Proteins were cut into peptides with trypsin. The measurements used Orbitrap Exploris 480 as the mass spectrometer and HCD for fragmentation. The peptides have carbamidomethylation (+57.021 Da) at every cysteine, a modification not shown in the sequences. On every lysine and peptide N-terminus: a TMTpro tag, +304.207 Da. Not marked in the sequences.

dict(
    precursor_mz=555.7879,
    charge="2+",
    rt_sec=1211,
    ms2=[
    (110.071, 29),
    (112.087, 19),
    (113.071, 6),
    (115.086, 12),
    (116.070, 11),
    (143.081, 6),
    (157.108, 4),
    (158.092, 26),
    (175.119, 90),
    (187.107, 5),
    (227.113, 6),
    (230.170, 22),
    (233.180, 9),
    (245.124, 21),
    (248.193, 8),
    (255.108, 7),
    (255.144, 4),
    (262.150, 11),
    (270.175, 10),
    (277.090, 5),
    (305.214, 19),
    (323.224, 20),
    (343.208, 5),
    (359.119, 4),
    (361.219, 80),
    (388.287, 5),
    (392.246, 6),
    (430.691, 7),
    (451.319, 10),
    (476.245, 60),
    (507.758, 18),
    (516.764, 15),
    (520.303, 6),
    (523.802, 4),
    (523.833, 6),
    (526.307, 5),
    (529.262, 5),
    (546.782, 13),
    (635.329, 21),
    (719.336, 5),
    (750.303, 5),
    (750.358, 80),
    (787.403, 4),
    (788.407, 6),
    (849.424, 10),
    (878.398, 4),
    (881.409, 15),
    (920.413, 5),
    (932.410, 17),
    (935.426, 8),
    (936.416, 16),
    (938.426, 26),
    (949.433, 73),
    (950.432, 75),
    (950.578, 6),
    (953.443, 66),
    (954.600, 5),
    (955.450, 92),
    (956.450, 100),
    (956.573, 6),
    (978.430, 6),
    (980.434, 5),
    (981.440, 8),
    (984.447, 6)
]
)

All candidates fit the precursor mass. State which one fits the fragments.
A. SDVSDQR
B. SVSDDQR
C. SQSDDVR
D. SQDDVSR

Choice D, SQDDVSR. Count the b and y ions that match: 3 for A, 3 for B, 4 for C and 10 for D.

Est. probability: 99%
Fragment ions: {"imm. R-NH3": 112.09, "y1-H2O": 157.11, "y1-NH3": 158.09, "y1": 175.12, "y2-NH3": 245.12, "y2": 262.15, "whole tag": 305.21, "y3-H2O": 343.21, "int QDD": 359.12, "y3": 361.22, "b1": 392.25, "y4": 476.25, "b2": 520.30, "prec-H2O++": 546.78, "b3": 635.33, "y6": 719.34, "b4": 750.36, "b5": 849.42}